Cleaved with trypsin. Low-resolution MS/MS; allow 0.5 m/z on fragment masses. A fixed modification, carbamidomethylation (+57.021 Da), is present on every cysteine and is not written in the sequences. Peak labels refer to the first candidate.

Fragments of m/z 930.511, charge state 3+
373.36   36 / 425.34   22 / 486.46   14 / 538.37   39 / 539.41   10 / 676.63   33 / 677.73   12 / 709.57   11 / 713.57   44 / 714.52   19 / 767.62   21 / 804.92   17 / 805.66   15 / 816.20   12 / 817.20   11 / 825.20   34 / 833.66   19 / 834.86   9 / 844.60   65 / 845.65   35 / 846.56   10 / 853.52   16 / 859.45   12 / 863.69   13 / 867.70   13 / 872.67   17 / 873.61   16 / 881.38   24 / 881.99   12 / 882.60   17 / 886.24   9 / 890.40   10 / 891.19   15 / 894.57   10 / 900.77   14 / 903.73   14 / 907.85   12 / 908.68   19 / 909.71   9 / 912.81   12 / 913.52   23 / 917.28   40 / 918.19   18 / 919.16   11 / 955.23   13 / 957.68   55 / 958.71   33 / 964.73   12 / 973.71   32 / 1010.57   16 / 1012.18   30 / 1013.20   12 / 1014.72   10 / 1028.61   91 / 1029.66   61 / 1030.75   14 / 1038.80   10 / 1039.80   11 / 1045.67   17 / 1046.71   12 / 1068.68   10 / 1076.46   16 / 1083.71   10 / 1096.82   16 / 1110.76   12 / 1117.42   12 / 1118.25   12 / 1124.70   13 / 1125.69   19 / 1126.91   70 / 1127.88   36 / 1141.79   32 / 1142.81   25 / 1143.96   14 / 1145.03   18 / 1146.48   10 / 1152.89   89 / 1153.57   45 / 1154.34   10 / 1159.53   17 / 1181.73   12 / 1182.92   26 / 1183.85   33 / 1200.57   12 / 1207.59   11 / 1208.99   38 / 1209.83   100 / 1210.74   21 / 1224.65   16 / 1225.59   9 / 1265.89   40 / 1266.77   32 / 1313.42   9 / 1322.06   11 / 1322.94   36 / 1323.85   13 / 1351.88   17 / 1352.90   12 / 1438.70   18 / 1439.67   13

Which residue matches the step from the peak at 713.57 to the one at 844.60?
Delta = 131.03; match: methionine (M) (residue mass 131.04).

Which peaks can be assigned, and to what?
373.36 is y3 +LLK, 486.46 is y4 +L, 713.57 is y6 +NI, 844.60 is y7 +M, 957.68 is y8 +I, 1028.61 is y9 +A, 1141.79 is y10 +L, 1351.88 is y12 +PL, 676.63 is y12²⁺, 833.66 is y15²⁺ +GPC, 955.23 is y17²⁺ +EN, 1012.18 is y18²⁺ +N, 1126.91 is y20²⁺ +TQ, 425.34 is b4, 538.37 is b5 +I, 1010.57 is b9, 1124.70 is b10 +N, 1438.70 is b13 +GPC, 825.20 is b15²⁺ +PL, 917.28 is b17²⁺ +LA, 973.71 is b18²⁺ +I, 1152.89 is b21²⁺ +MNI, 1208.99 is b22²⁺ +L, 1265.89 is b23²⁺ +L, 872.67 is b16-H2O²⁺, 964.73 is b18-H2O²⁺, 1313.42 is b24-H2O²⁺, 853.52 is a8, 539.41 is b5 M+1, 714.52 is y6 M+1, 845.65 is y7 M+1, 958.71 is y8 M+1, 1029.66 is y9 M+1, 1142.81 is y10 M+1, 1352.90 is y12 M+1, 1439.67 is b13 M+1

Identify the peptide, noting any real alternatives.
DVPIITQNENGPCPLLAIMNILLLK (prob. 99%)

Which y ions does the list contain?
y3, y4, y6, y7, y8, y9, y10, y12, y15, y17, y18 and y20.

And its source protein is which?
Ubiquitin carboxyl-terminal hydrolase (CGI_10018382, K1R2Y0), residues 178 to 202 (not unique: other genes encoding it, 2).

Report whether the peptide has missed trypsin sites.
No missed sites.